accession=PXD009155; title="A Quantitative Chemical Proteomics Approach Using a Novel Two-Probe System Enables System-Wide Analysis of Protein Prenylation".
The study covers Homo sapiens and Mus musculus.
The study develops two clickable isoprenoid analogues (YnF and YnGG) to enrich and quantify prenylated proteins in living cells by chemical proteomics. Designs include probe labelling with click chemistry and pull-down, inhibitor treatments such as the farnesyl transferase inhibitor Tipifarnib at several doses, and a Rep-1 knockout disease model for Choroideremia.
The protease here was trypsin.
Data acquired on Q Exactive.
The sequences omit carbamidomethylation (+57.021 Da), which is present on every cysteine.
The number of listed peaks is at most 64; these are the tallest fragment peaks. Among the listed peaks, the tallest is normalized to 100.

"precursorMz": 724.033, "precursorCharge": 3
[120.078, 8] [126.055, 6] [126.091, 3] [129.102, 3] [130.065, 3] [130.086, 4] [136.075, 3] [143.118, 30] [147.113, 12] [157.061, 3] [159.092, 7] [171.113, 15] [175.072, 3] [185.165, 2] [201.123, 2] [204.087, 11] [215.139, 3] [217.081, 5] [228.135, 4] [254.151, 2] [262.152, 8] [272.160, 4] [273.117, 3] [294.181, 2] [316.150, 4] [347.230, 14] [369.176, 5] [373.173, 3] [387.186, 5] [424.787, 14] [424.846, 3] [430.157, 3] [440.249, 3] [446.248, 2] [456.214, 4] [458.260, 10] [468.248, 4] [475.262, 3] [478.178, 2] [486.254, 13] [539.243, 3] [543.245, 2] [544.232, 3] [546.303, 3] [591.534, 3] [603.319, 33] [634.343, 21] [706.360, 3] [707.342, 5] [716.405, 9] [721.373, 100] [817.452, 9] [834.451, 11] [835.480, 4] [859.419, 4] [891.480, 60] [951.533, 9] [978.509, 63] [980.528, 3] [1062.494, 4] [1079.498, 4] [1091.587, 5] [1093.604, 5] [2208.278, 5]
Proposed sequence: GITDVFSSSANLSGISSAESLK, probability 0.99
PTMs: none
Formula: C92H152N24O36
Share of listed intensity explained: 75%
Bonds covered: 13 of 21
Neutral mass: 2169.077 Da
Specificity: one end was not made by the enzyme
Residues the ladder does not order: G1-I2, F6-A10, S17-E19, S20-L21
Annotation:
120.078 immonium F
129.102 y1-18
130.086 y1-17
143.118 a2
147.113 y1
157.061 int. SS-18
171.113 b2
175.072 int. SS
201.123 int. LS
215.139 int. IT
217.081 int. TD
228.135 int. NL
254.151 b3-18
272.160 b3
273.117 int. SAN
316.150 int. TDV
347.230 y3
369.176 b4-18
387.186 b4
446.248 y9^2
458.260 y4-18
468.248 b5-18
486.254 b5
546.303 y11^2
603.319 y12^2
634.343 y6
721.373 y7
834.451 y8
891.480 y9
978.509 y10
1079.498 b11
1091.587 y11